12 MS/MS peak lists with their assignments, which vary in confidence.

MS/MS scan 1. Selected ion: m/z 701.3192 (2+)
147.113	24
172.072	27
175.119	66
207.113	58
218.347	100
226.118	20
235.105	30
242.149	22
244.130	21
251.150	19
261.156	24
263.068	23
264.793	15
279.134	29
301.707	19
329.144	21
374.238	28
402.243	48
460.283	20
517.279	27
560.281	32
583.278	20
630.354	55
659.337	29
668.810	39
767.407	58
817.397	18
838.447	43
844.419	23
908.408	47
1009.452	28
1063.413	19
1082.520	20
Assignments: y_1 +K = 147.113 | y_2 +N = 261.156 | y_3 +L = 374.238 | y_8 = 908.408 | y_9 +T = 1009.452 | b_2 +FS = 235.105 | y_2-NH3 = 244.130 | y_6-CH4SO = 659.337 | a_2 = 207.113
Best match: FSGTTGQM(+15.99)SDLNK 99%
Elemental formula: C57H92N16O23S; Precursor mass error: -0.2 ppm; Share of listed intensity explained: 27%; Bond coverage: 6 of 12

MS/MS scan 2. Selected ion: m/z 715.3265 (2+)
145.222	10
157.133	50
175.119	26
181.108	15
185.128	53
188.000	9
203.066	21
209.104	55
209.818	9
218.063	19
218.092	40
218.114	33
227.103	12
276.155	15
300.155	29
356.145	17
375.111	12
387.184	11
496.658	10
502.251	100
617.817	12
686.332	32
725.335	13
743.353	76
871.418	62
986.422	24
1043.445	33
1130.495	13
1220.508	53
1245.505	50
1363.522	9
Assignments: y_2 +EK = 276.155 | y_4 +PE = 502.251 | y_6 +PS = 686.332 | y_7 +G = 743.353 | y_9 +GA = 871.418 | y_11 +GD = 1043.445 | y_12 +S = 1130.495 | y_13 +D = 1245.505 | b_2 +LA = 185.128 | b_3 +D = 300.155 | b_4 +S = 387.184 | y_7-H2O = 725.335 | a_2 = 157.133 | int DS = 203.066 | int PE = 227.103 | int PEE = 356.145 | int DSGD = 375.111
Best match: LADSGDGAGPSPEEK 99%
Elemental formula: C58H92N16O26; Precursor mass error: +1.1 ppm; Share of listed intensity explained: 65%; Bond coverage: 8 of 14

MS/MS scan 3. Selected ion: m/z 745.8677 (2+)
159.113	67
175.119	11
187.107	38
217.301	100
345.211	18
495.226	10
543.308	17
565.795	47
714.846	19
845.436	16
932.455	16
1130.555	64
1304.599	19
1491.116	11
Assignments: y_3 +PTK = 345.211 | y_5 +PT = 543.308 | y_8 +SNT = 845.436 | y_9 +S = 932.455 | y_11 +PT = 1130.555 | y_11++ = 565.795 | b_2 +SV = 187.107 | a_2 = 159.113
Best match: SVSSPTSSNTPTPTK 90%
Elemental formula: C61H103N17O26; Precursor mass error: -3.5 ppm; Share of listed intensity explained: 62%; Bond coverage: 6 of 14

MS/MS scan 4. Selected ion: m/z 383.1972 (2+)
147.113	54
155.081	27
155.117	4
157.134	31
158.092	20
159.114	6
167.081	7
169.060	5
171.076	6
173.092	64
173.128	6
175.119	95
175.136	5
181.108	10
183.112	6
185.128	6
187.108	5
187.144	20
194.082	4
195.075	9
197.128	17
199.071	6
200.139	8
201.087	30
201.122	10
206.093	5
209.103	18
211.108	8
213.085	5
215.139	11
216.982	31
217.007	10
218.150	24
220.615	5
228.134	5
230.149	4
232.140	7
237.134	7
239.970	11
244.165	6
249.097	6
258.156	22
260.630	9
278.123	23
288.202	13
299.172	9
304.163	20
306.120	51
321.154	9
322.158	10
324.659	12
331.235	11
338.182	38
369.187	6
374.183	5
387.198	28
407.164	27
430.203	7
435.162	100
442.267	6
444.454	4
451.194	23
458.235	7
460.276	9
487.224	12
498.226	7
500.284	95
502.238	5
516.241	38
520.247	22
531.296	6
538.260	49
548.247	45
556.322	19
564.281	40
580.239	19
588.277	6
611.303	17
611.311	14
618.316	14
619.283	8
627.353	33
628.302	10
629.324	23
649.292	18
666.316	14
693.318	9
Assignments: y_1 +K = 147.113 | y_2 +A = 218.150 | y_3 +L = 331.235 | y_4 +E = 460.276 | y_5++ +H = 299.172 | b_2 +(-17.03)-QG = 169.060 | b_3 +H = 306.120 | b_4 +E = 435.162 | b_5 +L = 548.247 | b_6 +A = 619.283 | y_2-H2O = 200.139 | y_2-NH3 = 201.122 | y_4-H2O = 442.267 | a_3 = 278.123 | a_4 = 407.164 | a_5 = 520.247
Best match: (-17.03)-QGHELAK 98%
Elemental formula: C33H52N10O11; Precursor mass error: -2.4 ppm; Share of listed intensity explained: 26%; Bond coverage: 5 of 6

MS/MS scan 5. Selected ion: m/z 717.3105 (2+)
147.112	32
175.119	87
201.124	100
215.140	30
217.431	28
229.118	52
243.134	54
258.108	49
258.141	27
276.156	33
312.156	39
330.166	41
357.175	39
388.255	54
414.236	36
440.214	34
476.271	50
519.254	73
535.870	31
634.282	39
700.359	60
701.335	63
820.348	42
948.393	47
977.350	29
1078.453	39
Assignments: y_1 +R = 175.119 | y_5 = 519.254 | y_6 +D = 634.282 | y_8 +DA = 820.348 | y_9 +Q = 948.393 | b_2 +DL = 229.118 | b_3 +Q = 357.175 | a_2 = 201.124 | int ADA = 258.108
Best match: DLQEQDADAGSER 99%
Elemental formula: C55H88N18O27; Precursor mass error: -0.1 ppm; Share of listed intensity explained: 44%; Bond coverage: 7 of 12

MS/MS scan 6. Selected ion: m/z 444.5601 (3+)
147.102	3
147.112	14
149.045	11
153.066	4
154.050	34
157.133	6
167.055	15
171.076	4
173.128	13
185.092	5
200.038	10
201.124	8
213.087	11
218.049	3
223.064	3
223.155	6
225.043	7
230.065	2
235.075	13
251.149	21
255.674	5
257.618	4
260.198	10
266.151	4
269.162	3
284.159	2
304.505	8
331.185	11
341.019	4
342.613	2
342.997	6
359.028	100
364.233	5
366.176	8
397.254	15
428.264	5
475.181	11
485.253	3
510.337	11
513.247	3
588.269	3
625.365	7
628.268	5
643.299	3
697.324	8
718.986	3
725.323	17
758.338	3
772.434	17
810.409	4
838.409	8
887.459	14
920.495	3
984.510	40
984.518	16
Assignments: y_1 +K = 147.112 | y_2 +L = 260.198 | y_3 +H = 397.254 | y_4 +L = 510.337 | y_4++ = 255.674 | y_5 +D = 625.365 | y_6 +F = 772.434 | y_7 +D = 887.459 | y_8 +P = 984.518 | b_2 +IS = 201.124 | b_3-CH4SO = 284.159 | b_7-CH4SO = 758.338 | a_2 = 173.128 | int LHL = 364.233 | int DLH = 366.176 | int PDFD = 475.181 | int FDLH = 513.247 | int PDFDL = 588.269 | int PDFDLH = 725.323
Best match: ISM(+15.99)PDFDLHLK 99%
Elemental formula: C60H94N14O18S; Precursor mass error: -0.5 ppm; Share of listed intensity explained: 32%; Bond coverage: 9 of 10

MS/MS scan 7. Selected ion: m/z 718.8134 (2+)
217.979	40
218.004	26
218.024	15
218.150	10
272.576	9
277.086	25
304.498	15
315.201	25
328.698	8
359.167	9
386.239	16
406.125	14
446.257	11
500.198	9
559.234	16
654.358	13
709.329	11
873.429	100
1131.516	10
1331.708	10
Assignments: y_2 +AK = 218.150 | y_3 +P = 315.201 | y_4 +A = 386.239 | y_9 = 873.429 | y_11 +EE = 1131.516 | b_5-CH4SO = 500.198 | int M(+15.99)E = 277.086 | int M(+15.99)EE = 406.125 | int PSSSEA = 559.234
Best match: SAM(+15.99)EEPSSSEAPAK 90%
Elemental formula: C57H93N15O26S; Precursor mass error: -1.0 ppm; Share of listed intensity explained: 58%; Bond coverage: 5 of 13

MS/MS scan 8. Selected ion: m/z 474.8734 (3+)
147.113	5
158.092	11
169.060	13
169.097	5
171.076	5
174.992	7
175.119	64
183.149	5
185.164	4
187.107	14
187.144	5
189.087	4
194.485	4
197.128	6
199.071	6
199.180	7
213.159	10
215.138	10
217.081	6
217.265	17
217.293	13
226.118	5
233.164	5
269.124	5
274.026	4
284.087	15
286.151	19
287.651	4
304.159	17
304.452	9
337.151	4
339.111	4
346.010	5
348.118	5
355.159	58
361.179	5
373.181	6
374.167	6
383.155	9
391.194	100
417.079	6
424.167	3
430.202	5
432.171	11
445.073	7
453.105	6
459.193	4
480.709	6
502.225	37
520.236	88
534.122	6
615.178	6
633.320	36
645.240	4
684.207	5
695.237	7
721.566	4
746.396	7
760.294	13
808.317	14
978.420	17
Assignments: y_1 +R = 175.119 | y_3 +TD = 391.194 | y_8++ = 520.236 | b_2 +(-17.03)-QG = 169.060 | b_7++ = 424.167 | y_1-NH3 = 158.092 | y_3-H2O = 373.181 | y_3-NH3 = 374.167 | y_4-NH3 = 502.225 | a_3 = 269.124 | int TD-CO = 189.087 | int TD-H2O = 199.071 | int TD = 217.081
Best match: (-17.03)-QGQSYHYGQTDR 80%; or anything else 20%

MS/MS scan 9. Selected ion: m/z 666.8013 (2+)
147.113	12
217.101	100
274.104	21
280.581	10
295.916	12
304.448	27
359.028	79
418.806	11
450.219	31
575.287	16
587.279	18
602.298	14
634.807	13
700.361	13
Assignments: y_1 +K = 147.113 | y_4 +SSE = 450.219 | y_5 +H = 587.279 | y_6 +L = 700.361 | b_3 +TGD = 274.104
Best match: TGDETELHSSEK 90%
Elemental formula: C53H85N15O25; Precursor mass error: +3.0 ppm; Share of listed intensity explained: 25%; Bond coverage: 5 of 11

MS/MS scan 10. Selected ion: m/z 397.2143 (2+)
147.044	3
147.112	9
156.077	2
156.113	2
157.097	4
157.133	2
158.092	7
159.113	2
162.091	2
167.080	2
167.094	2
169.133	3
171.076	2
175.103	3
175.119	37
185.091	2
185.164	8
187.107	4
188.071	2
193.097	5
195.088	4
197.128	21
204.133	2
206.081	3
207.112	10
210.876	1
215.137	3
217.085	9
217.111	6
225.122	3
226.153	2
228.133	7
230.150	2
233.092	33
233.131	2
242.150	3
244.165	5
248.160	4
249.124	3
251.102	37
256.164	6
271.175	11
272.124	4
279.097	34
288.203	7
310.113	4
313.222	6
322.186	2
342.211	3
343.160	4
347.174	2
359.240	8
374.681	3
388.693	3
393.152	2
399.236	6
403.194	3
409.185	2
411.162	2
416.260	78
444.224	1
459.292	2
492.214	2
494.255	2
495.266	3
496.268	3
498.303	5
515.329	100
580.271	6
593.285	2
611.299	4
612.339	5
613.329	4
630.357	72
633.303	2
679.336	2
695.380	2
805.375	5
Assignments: y_1 +R = 175.119 | y_2 +I = 288.203 | y_3 +A = 359.240 | y_4 +G = 416.260 | y_5 +V = 515.329 | y_6 +D = 630.357 | b_2 +YD = 279.097 | y_1-NH3 = 158.092 | y_2-NH3 = 271.175 | y_3-NH3 = 342.211 | y_4-NH3 = 399.236 | y_5-NH3 = 498.303 | y_6-H2O = 612.339 | y_6-NH3 = 613.329 | a_2 = 251.102 | int VG = 157.097 | int VGA = 228.133 | int GAI = 242.150 | int DVG = 272.124 | int DVGA = 343.160
Best match: YDVGAIR 99%
Elemental formula: C35H56N10O11; Precursor mass error: +1.3 ppm; Share of listed intensity explained: 65%; Bond coverage: 6 of 6

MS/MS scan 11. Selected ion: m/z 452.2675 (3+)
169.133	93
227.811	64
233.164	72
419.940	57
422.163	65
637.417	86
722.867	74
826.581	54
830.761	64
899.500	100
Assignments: b_8 = 899.500
Best match: M(+15.99)PAKDIKVALPR 60%; or anything else 40%

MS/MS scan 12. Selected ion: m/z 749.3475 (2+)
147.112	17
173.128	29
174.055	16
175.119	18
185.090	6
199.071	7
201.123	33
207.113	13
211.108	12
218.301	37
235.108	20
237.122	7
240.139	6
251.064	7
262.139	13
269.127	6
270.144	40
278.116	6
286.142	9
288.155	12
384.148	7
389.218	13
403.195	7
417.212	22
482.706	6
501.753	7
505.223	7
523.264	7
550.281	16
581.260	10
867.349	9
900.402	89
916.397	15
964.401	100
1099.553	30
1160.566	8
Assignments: y_1 +K = 147.112 | y_5 = 581.260 | y_8 +GND = 867.349 | y_9 +P = 964.401 | y_9++ = 482.706 | b_2 +SL = 201.123 | b_3 +S = 288.155 | b_3-H2O = 270.144 | b_4-H2O = 417.212 | b_9-NH3 = 900.402 | a_2 = 173.128 | int SF-CO = 207.113 | int SF = 235.108 | int PGND = 384.148
Best match: SLSFVPGNDAEM(+15.99)SK 90%
Elemental formula: C63H100N16O24S; Precursor mass error: -0.8 ppm; Share of listed intensity explained: 61%; Bond coverage: 6 of 13

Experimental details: organism=Homo sapiens. The enzyme used for digestion was trypsin. Mass spectrometer: Q Exactive HF. Fragment m/z values are singly charged equivalents where a charge could be assigned, and as recorded otherwise.